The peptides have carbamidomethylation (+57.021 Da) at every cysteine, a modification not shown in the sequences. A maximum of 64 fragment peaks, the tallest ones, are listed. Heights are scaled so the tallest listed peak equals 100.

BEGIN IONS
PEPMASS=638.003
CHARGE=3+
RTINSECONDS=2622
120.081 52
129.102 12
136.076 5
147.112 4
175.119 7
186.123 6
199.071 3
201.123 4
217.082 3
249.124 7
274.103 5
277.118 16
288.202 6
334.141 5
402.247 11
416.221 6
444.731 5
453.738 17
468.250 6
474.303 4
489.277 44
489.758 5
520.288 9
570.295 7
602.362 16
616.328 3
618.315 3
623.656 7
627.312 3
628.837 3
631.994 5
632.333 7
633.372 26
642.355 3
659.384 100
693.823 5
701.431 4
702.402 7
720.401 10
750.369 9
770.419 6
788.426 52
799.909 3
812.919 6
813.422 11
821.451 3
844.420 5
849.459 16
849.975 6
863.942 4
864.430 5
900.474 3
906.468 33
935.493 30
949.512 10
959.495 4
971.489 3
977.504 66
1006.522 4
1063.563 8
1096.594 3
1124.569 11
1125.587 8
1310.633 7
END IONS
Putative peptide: RLSYISEGAFEGLSNLR [0.99]
Elemental formula: C84H134N24O27
Theoretical neutral mass: 1910.9850 Da
Cleavages seen: 13 of 16
Residues whose order the peaks leave open: R1-Y4
Labelled peaks: 120.08 immonium F | 136.08 immonium Y | 175.12 y1 | 199.07 internal SE-H2O | 201.12 internal LS | 217.08 internal SE | 249.12 internal FE-CO | 274.10 internal SEG | 277.12 internal FE | 288.20 y2 | 334.14 internal FEG | 402.25 y3 | 416.22 b7-H2O++ | 444.73 b8-H2O++ | 453.74 b8++ | 468.25 y8++ | 489.28 y4 | 520.29 b4 | 602.36 y5 | 627.31 b11++ | 631.99 p-H2O+++ | 632.33 p-NH3+++ | 633.37 b5 | 642.36 y6-NH3 | 659.38 y6 | 702.40 b6-H2O | 720.40 b6 | 770.42 y7-H2O | 788.43 y7 | 906.47 b8 | 935.49 y8 | 949.51 a9 | 959.50 b9-H2O | 977.50 b9 | 1006.52 y9 | 1063.56 y10 | 1124.57 b10 | 1310.63 b12

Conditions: The technique used to fragment the peptides was HCD. These are synthetic peptides, not a digest.